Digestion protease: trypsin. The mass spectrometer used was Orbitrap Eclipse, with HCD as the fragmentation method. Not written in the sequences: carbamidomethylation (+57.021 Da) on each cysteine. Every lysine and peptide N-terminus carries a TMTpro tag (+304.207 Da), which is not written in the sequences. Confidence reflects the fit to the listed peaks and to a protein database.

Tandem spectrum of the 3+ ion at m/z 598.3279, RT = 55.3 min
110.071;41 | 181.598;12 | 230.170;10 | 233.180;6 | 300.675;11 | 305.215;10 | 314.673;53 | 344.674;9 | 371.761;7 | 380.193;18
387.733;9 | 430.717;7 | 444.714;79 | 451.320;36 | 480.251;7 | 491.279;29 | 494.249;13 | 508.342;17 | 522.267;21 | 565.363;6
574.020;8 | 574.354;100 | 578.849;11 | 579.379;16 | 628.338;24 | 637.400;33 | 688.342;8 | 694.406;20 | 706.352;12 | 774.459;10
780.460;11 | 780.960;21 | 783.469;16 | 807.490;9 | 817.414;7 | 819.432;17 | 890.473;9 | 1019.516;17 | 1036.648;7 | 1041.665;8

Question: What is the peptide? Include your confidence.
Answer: GCPSLAEHWK
ID confidence: very strong, 99%
Other contenders: none

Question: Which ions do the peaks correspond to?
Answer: 451.320 -> y1, 637.400 -> y2, 774.459 -> y3, 387.733 -> y3++, 522.267 -> b2, 706.352 -> b4, 819.432 -> b5, 890.473 -> b6, 1019.516 -> b7, 688.342 -> b4-H2O, 110.071 -> imm. H, 305.215 -> cleaved tag

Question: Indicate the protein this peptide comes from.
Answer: Microsomal triglyceride transfer protein large subunit (Mttp, O08601), residues 300 to 309.